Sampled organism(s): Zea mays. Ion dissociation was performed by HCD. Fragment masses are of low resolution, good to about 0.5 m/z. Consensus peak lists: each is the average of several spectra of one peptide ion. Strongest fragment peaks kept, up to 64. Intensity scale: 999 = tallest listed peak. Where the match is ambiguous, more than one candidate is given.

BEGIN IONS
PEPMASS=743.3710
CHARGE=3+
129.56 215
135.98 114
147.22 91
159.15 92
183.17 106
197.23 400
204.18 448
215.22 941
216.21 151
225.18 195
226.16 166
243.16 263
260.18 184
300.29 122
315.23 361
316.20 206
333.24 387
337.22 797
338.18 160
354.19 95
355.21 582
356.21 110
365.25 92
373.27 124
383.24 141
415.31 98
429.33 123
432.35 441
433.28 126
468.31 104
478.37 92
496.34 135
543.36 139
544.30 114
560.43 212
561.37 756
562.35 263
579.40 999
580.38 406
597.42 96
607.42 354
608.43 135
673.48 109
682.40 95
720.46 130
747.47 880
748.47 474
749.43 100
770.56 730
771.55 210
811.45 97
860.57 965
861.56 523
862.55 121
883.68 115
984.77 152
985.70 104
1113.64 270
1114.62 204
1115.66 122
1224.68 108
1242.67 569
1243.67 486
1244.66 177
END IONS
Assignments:
| m/z | ion |
|---|---|
| 337.22 | y7 2+ |
| 770.56 | y8 |
| 355.21 | b3-H2O |
| 1113.64 | b10 |
| 560.43 | y6 |
| 771.55 | y8 isotope |
| 1114.62 | b10 isotope |
| 260.18 | b2 |
| 984.77 | y10 |
| 543.36 | y6-NH3 |
| 373.27 | b3 |
| 300.29 | y3-NH3 |
| 883.68 | y9 |
| 356.21 | b3-H2O isotope |
| 673.48 | y7 or b12 2+ |
| 985.70 | y10 isotope |
| 159.15 | y3 2+ |
Possible identities: {"VC[+57.0215]LVGM[+15.9949]GHNEMTLPLTAAAAR": 0.95}
PTMs: carbamidomethylation on C2 and oxidation on M6 | Calculated monoisotopic mass: 2227.0912 Da | Matched intensity: 24% | Stretches of unproven order: V1-C2, V4-E10, T16-A18, A19-R21